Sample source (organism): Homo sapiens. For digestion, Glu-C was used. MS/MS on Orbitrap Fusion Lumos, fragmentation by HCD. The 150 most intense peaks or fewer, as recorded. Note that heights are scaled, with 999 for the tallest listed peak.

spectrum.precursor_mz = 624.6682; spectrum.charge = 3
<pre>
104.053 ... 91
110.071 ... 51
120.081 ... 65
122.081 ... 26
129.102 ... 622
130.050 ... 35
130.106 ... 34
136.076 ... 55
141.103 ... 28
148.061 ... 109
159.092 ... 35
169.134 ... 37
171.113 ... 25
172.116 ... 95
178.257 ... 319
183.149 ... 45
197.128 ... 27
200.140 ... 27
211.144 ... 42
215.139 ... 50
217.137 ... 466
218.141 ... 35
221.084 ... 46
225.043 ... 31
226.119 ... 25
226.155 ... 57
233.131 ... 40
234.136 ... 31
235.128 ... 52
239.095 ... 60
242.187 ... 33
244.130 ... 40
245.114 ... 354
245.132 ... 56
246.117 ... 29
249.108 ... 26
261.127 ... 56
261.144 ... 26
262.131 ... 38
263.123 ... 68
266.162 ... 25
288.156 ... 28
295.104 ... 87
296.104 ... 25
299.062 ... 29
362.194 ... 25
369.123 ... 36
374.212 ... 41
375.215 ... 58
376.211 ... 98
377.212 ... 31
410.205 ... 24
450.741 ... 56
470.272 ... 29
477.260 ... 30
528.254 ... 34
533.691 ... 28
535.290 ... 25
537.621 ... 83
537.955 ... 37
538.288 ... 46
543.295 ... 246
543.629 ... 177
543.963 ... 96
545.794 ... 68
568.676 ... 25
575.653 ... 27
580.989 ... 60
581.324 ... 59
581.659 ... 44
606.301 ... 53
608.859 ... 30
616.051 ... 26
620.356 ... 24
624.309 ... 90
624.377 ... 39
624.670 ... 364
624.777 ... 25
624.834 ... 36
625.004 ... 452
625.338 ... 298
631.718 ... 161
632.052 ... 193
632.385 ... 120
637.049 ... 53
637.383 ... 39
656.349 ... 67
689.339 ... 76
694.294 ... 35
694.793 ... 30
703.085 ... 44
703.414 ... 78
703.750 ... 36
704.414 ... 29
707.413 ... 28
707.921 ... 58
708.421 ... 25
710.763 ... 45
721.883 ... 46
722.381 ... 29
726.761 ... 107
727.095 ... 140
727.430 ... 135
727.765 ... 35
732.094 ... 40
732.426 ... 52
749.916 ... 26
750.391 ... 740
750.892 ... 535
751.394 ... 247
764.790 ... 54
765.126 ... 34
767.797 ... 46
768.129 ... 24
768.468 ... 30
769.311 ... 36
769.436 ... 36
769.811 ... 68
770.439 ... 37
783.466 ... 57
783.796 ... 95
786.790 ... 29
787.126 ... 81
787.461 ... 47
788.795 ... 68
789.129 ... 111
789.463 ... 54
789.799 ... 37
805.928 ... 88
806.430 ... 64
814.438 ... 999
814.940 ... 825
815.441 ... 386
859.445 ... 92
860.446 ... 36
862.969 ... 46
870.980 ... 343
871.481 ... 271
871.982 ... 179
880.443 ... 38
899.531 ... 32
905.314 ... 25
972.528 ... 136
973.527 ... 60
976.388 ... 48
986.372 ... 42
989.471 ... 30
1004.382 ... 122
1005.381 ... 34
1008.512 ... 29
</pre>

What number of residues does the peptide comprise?
Length: 16 residues.

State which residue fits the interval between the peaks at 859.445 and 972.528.
A difference of 113.083 is observed; it matches leucine or isoleucine (L/I), residue mass 113.084.

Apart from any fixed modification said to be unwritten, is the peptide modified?
No, there is none to report.

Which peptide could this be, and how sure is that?
MLKGQRADLGLQRAWE (firm, 99%)

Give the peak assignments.
| m/z | ion |
|---|---|
| 814.438 | y14++ |
| 814.940 | y14++ M+1 |
| 750.391 | y13++ |
| 750.892 | y13++ M+1 |
| 217.137 | a2 |
| 625.004 | parent+++ M+1 |
| 815.441 | y14++ M+2 |
| 624.670 | parent+++ |
| 870.980 | y15++ |
| 625.338 | parent+++ M+2 |
| 871.481 | y15++ M+1 |
| 751.394 | y13++ M+2 |
| 543.295 | y14+++ |
| 871.982 | y15++ M+2 |
| 543.629 | y14+++ M+1 |
| 972.528 | y8 |
| 148.061 | y1 |
| 543.963 | y14+++ M+2 |
| 859.445 | y7 |
| 104.053 | immonium M |
| 805.928 | y14-NH3++ |
| 689.339 | y5 |
| 806.430 | y14-NH3++ M+1 |
| 973.527 | y8 M+1 |
| 580.989 | y15+++ |
| 581.324 | y15+++ M+1 |
| 450.741 | b8++ |
| 245.132 | b2 |
| 862.969 | b15++ |
| 721.883 | y12++ |
| 581.659 | y15+++ M+2 |
| 860.446 | y7 M+1 |
| 130.050 | y1-H2O |
| 159.092 | immonium W |
| 218.141 | a2 M+1 |
| 722.381 | y12++ M+1 |